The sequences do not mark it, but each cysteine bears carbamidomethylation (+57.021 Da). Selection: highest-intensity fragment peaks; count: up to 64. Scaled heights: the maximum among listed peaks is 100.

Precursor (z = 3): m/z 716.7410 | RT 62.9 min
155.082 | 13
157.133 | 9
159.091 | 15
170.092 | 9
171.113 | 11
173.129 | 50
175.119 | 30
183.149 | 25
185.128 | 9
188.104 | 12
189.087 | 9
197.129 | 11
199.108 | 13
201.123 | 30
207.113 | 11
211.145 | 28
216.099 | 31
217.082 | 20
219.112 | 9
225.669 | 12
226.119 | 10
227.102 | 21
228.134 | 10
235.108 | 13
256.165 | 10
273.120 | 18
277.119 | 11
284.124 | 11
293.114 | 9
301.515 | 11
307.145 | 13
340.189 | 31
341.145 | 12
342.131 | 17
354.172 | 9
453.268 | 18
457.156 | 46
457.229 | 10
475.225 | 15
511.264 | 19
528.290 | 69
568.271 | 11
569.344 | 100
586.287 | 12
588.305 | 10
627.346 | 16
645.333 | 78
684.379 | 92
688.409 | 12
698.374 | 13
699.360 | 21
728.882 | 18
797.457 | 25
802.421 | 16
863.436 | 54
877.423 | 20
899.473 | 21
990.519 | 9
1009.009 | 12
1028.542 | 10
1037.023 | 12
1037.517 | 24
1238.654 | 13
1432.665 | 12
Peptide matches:
* TVKDNVELPLEILGVPGAQR - 90%
Elemental formula: C95H162N26O30 | Error: +2.9 ppm | Matched intensity: 29% | Bond coverage: 8 of 19 | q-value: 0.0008 | Order taken from the database: T1-V2, K3-L8, P9-E11, P16-Q19
Fragment ions: y1 at 175.119 | y5 at 528.290 | y6 at 627.346 | y7 at 684.379 | y8 at 797.457 | b2 at 201.123 | b8 at 899.473 | b11 at 1238.654 | y5-NH3 at 511.264 | a2 at 173.129 | PGA internal at 226.119 | ELPL internal at 453.268

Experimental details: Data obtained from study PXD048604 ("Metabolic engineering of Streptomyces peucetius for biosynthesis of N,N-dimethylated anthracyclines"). The specimen is from Streptomyces peucetius subsp. caesius. Enzymatic digestion was performed using trypsin. Instrument: Q Exactive HF, HCD.